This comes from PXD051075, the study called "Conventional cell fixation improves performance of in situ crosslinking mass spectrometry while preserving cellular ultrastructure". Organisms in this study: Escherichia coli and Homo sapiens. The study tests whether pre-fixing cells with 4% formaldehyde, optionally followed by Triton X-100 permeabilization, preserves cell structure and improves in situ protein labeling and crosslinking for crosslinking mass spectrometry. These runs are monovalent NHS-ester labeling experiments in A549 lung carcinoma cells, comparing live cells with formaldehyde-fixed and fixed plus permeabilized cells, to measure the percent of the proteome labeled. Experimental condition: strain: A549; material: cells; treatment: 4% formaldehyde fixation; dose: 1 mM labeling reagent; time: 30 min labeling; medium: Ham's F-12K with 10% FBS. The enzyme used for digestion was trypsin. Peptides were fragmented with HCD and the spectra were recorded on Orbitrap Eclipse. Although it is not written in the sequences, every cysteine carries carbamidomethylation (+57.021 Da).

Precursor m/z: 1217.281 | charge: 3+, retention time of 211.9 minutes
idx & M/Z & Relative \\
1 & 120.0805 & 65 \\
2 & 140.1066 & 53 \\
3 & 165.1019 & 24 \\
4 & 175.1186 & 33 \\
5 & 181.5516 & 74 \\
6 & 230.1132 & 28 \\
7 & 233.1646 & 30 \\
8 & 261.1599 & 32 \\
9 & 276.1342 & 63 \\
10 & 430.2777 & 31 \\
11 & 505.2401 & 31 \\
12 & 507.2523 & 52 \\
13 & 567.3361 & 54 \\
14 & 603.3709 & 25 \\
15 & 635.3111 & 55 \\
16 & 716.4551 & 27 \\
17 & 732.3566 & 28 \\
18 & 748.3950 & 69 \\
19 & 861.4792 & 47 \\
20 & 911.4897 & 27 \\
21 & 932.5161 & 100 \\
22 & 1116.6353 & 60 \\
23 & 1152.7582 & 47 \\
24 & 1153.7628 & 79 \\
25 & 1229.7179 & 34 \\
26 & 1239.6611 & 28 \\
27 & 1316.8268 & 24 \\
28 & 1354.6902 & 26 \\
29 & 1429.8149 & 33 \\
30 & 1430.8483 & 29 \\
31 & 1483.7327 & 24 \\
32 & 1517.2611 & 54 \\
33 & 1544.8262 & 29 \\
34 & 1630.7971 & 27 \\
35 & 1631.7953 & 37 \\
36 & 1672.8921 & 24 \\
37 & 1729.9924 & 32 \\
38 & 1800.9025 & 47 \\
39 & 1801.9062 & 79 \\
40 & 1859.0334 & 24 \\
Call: FQSAAIGALQEASEAYLVGLFEDTNLCAIHAK(prop)R
Reliability: uncertain
Neutral mass: 3648.821 Da
Peak assignments: y15+i 1801.91 | imm F 120.08 | b2 276.13 | y4 567.34 | y15 1800.90 | y13+i 1631.80 | y1 175.12 | y3 430.28 | b5 505.24 | y10 1239.66 | SAA internal 230.11 | y13 1630.80 | y7 911.49 | y11 1354.69 | y12 1483.73